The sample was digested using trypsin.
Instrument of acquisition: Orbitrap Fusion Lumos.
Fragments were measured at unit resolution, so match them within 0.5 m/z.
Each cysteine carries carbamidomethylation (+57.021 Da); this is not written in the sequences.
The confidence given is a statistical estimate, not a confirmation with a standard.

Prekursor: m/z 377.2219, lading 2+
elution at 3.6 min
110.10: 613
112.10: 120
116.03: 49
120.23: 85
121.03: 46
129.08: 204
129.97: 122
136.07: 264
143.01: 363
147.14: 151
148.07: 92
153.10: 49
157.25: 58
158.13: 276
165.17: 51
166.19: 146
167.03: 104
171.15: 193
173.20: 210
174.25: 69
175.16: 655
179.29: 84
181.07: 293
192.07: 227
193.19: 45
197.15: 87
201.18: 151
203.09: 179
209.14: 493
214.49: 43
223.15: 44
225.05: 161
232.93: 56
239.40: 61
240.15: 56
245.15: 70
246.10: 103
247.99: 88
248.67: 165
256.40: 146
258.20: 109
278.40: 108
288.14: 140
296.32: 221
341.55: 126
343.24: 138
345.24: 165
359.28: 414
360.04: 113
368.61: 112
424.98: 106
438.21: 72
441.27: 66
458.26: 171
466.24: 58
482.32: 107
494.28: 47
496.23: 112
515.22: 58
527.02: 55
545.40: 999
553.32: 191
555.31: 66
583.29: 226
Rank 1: AHSLGIR
Reliability: confident
Modified residues: none
Formula: C32H56N12O9
Calculated monoisotopic mass: 752.4293 Da
Error: -0.1 ppm
Precursor neutral mass: 752.429 Da
Stretches of unproven order: A1-H2
Ions assigned:
mz,ion
545.40,y5
175.16,y1
110.10,imm. H
209.14,b2
181.07,a2
158.13,y1-NH3
458.26,y4
345.24,y3
288.14,y2
441.27,y4-NH3
466.24,b5